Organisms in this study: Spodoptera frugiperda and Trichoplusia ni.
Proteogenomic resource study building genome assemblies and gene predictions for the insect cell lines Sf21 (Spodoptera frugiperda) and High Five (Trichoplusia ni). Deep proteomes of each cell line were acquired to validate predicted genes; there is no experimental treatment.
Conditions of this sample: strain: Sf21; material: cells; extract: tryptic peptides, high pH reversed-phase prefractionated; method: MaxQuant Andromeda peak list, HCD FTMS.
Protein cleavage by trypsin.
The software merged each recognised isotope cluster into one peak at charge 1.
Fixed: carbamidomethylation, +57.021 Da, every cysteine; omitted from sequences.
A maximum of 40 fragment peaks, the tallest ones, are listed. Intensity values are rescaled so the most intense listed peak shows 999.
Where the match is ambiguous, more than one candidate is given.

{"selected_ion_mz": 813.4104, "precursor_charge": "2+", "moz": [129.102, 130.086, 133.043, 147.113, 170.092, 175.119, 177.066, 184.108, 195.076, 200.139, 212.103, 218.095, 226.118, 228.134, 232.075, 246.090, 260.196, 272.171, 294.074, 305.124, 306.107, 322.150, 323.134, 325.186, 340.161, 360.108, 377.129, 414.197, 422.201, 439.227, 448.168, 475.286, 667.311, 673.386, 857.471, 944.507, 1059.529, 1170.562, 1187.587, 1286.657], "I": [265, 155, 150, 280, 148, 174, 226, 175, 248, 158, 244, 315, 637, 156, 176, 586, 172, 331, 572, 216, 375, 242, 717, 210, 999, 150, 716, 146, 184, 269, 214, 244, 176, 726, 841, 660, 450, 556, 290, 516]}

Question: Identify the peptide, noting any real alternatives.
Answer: {"NPQVQDSPSPTSQLK": "secure, 99%"}

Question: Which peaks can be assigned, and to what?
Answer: {"147.113": "y1+", "260.196": "y2+", "475.286": "y4+", "673.386": "y6+", "857.471": "y8+", "944.507": "y9+", "1059.529": "y10+", "1187.587": "y11+", "1286.657": "y12+", "212.103": "b2+", "340.161": "b3+", "439.227": "b4+", "129.102": "y1-H2O+", "130.086": "y1-NH3+", "1170.562": "y11-NH3+", "195.076": "b2-NH3+", "322.150": "b3-H2O+", "323.134": "b3-NH3+", "422.201": "b4-NH3+", "184.108": "a2+", "200.139": "int. QV-CO", "226.118": "int. PQ", "228.134": "int. QV", "325.186": "int. PQV", "414.197": "int. PTSQ"}

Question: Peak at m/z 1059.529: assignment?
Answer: m/z 1059.529 = y10+; the last 10 residues (DSPSPTSQLK), charge 1+.